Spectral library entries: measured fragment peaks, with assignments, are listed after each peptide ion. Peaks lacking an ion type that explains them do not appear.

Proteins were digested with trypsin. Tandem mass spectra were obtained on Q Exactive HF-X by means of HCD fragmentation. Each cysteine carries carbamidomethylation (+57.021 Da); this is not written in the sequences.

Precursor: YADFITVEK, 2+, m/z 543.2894
x=136.078 y=100 [imm(Y)]
x=207.116 y=54 [a2+]
x=851.463 y=29 [y7+]
x=476.281 y=21 [y4+]
x=235.111 y=21 [b2+]
x=922.500 y=18 [y8+]
x=129.104 y=14 [y1-H2O+]
x=350.139 y=10 [b3+]
x=736.435 y=10 [y6+]
x=130.088 y=9 [y1-NH3+]
x=589.365 y=8 [y5+]
x=276.159 y=8 [y2+]
x=375.229 y=7 [y3+]
x=258.149 y=6 [y2-H2O+]
x=215.143 y=5 [int(IT)]
x=263.106 y=5 [int(DF)]
x=147.115 y=4 [y1+]
x=120.083 y=4 [imm(F)]
x=376.190 y=3 [int(DFI)]
x=187.074 y=3 [int(AD)]
x=102.057 y=3 [imm(E)]
x=334.144 y=3 [int(ADF)]
x=330.170 y=2 [int(TVE)]
x=197.131 y=2 [int(IT-H2O)]
x=201.126 y=2 [int(TV)]
x=159.079 y=2 [int(AD-CO)]
x=173.131 y=2 [int(TV-CO)]
Est. probability: 99%